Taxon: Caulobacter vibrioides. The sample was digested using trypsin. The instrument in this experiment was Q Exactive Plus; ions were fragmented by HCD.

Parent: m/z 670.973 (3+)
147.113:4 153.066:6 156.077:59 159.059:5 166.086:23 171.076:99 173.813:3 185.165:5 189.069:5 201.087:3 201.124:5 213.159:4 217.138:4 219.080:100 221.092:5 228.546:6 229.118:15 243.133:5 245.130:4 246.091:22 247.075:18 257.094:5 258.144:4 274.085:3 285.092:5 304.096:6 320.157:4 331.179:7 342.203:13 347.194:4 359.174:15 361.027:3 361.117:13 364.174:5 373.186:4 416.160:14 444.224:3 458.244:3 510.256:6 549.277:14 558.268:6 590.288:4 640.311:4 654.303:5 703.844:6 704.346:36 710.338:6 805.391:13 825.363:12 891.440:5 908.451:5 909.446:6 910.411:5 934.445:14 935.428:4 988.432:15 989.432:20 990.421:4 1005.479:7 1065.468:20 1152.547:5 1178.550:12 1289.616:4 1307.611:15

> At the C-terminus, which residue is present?
It is histidine (H).

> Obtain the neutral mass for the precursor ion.
The value is 2009.897 Da, the product of (m/z − 1.00728) and 3.

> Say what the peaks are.
156.077 y1; 185.165 internal LV-CO; 189.069 internal MG; 201.124 internal VE-CO; 213.159 internal LV; 217.138 internal ML-CO; 219.080 a2; 229.118 internal VE; 243.133 internal EL; 245.130 internal ML; 246.091 internal MGG; 247.075 b2; 304.096 b3; 342.203 internal LVE; 359.174 internal GGML; 361.117 b4; 364.174 y3; 549.277 internal PKDAH; 654.303 y11^2; 703.844 y12^2; 704.346 y6; 805.391 y7; 934.445 y8; 1065.468 y9; 1178.550 y10; 1289.616 y11-H2O; 1307.611 y11

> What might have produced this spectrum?
DMGGMLVELMETPKDAHH
Match probability: 99%
Probable co-eluting peptide: FKDIFQEIYDAEYAEK [z=3] - 147.113 y1; 347.194 y3; 510.256 y4; 710.338 y6; 825.363 y7; 908.451 b7; 988.432 y8